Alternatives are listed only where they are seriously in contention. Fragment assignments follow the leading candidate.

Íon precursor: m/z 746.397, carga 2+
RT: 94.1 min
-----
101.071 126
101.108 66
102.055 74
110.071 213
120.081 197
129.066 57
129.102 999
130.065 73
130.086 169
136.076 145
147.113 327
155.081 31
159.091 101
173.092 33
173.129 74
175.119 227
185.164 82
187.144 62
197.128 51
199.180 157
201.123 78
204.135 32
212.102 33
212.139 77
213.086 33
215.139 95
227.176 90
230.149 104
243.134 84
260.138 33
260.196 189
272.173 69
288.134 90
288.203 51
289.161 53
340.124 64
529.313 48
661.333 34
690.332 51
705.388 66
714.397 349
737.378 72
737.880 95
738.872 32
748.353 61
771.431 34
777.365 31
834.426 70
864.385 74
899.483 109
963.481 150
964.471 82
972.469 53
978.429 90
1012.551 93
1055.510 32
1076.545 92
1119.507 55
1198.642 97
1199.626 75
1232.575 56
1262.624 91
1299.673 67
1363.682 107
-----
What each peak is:
- y_1 +K, 147.113
- y_2 +L, 260.196
- y_6, 705.388
- y_7 +E, 834.426
- y_8 +E, 963.481
- y_9 +L, 1076.545
- y_10 +W, 1262.624
- y_11 +T, 1363.682
- b_2 +KT, 230.149
- b_4 +WL, 529.313
- b_8, 972.469
- b_9 +M[Oxidation], 1119.507
- b_10 +I, 1232.575
- y_1-H2O, 129.102
- y_1-NH3, 130.086
- y_10-CH4SO, 1198.642
- b_2-H2O, 212.139
- b_9-CH4SO, 1055.510
- a_1, 101.108
- prec-CH4SO^2, 714.397
- prec-H2O^2, 737.378
- prec-NH3^2, 737.880
- immonium Q, 101.071
- immonium E, 102.055
- immonium W, 159.091
Rank 1: KTWLEEQGM[Oxidation]ILK
Match confidence: high, 99%
Formula: C67H110N16O20S
Bond coverage: 10 of 11
Organism: Homo sapiens

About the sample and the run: The analysed material came from Homo sapiens. Experimental condition: strain: primary erythroid progenitor (CFU-E) cells; material: whole cell lysate; clinical group: healthy donor; treatment: unstimulated, growth factor deprived; method: label-free LC-MS/MS, Q Exactive. Enzyme: trypsin. Fragmentation method: HCD.